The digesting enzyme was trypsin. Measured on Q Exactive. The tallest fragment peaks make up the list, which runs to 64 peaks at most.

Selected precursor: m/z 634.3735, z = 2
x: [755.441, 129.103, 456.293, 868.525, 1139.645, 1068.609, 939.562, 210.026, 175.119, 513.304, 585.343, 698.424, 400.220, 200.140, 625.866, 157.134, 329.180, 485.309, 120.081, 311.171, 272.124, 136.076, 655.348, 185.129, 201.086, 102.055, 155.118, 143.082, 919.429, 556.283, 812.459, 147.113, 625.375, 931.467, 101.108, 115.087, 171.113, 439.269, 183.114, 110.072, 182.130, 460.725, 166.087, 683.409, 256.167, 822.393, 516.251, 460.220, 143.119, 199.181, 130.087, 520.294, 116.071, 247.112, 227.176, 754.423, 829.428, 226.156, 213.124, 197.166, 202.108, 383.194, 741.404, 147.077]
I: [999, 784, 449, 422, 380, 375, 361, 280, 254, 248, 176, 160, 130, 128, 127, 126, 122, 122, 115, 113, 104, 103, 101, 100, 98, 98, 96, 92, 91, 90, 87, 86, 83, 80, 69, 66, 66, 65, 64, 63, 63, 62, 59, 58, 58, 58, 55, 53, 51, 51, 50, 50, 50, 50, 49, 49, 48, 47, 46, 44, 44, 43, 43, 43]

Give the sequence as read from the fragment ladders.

The 2+ precursor at m/z 634.3735 corresponds to a neutral mass of 1266.732 Da.

The y ladder begins at 19.018 (water plus a proton) and is read from the C-terminus:
y1 175.119: +156.101 = R
y 456.293: +281.174 = an unread stretch
y 585.343: +129.050 = E
y 698.424: +113.081 = L/I
y 755.441: +57.017 = G
y 868.525: +113.084 = L/I
y 939.562: +71.037 = A
y 1068.609: +129.047 = E
y 1139.645: +71.036 = A
Last y ion to MH+: 128.09 = K

From the N-terminus, the b series, with one proton (1.007) as its origin:
b2 200.140: +199.133 = a gap (could be A + K, in either order)
b3 329.180: +129.040 = E
b4 400.220: +71.040 = A
b5 513.304: +113.084 = L/I
b7 683.409: +170.105 = a gap (could be A + V, or G + L/I, in either order)
b8 812.459: +129.050 = E

Putting the steps together: KAEALGLE[281.174 Da]R. This is not a full sequence. L stands for leucine or isoleucine, which have the same mass.

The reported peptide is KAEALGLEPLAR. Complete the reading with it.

PLA accounts for the 281.174 gap (calc. 281.174).
Whole peptide: calculated 1266.730 Da, measured 1266.732.

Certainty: 0.99
Assigned peaks: 755.441 is y7, 456.293 is y4, 868.525 is y8, 1139.645 is y11, 1068.609 is y10, 939.562 is y9, 175.119 is y1, 513.304 is b5, 585.343 is y5, 698.424 is y6, 400.220 is b4, 200.140 is b2, 625.866 is precursor-NH3^2, 157.134 is int. AL-CO, 329.180 is b3, 485.309 is a5, 311.171 is b3-H2O, 272.124 is int. AEA, 185.129 is int. AL, 201.086 is int. AE, 102.055 is imm. E, 812.459 is b8, 625.375 is precursor-H2O^2, 101.108 is a1, 171.113 is int. LG, 439.269 is y4-NH3, 183.114 is b2-NH3, 182.130 is b2-H2O, 683.409 is b7, 143.119 is int. LG-CO, 383.194 is b4-NH3